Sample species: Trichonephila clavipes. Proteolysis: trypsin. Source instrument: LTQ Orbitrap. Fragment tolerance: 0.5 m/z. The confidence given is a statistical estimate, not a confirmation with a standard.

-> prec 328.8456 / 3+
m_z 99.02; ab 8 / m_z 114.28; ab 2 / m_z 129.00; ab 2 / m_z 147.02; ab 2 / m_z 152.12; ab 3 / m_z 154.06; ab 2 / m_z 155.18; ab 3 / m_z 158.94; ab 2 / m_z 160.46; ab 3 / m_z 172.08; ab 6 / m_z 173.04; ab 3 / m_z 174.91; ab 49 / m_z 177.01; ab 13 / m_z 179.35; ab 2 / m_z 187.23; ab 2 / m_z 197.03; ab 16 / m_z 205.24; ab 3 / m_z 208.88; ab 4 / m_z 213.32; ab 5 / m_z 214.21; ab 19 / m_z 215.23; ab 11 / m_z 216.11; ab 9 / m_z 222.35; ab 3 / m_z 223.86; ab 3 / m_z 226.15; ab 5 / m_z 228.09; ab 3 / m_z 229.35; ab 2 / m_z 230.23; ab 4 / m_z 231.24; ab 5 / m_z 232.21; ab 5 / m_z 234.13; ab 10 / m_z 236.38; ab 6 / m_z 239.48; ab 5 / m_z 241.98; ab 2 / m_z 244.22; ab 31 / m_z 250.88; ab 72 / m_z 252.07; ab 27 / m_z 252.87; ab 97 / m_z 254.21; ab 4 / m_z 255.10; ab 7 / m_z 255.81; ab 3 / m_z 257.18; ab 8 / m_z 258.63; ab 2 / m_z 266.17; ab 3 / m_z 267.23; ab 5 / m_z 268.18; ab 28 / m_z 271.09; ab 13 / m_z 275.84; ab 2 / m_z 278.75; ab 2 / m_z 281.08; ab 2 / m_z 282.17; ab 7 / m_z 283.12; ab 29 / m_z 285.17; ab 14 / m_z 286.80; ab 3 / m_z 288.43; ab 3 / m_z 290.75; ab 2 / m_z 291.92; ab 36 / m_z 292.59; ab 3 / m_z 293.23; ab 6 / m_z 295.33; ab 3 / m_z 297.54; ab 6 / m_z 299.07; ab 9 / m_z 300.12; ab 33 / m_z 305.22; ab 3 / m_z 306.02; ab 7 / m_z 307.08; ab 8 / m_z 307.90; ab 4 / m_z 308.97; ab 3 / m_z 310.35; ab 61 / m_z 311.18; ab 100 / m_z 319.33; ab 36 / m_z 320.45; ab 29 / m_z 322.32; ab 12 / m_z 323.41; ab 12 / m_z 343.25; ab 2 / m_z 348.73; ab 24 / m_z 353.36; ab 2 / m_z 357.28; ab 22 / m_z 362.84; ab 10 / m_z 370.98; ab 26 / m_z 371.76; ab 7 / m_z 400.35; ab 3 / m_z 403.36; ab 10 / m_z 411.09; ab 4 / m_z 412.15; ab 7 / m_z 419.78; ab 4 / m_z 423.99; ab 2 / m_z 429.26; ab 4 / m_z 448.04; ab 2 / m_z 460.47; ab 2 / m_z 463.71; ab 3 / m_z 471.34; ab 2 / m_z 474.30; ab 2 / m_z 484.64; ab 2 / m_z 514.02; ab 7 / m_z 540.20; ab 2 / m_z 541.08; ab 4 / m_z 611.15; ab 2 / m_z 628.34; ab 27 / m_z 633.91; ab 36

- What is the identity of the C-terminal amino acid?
  K, that is, lysine.

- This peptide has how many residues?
  Peptide length = 8 residues.

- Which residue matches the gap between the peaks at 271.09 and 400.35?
  Between the peaks lies a gap of 129.26, matching glutamate (E), for which the residue mass is 129.04.

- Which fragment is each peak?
  244.22 y2, 357.28 y3, 471.34 y4, 271.09 b2, 400.35 b3, 628.34 b5

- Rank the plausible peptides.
  RNENNIPK
Est. probability: 95%

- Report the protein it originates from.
  Uncharacterized protein (TNCV_844411, A0A8X7BLG6), residues 617 to 624.

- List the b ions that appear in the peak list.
  b2, b3 and b5.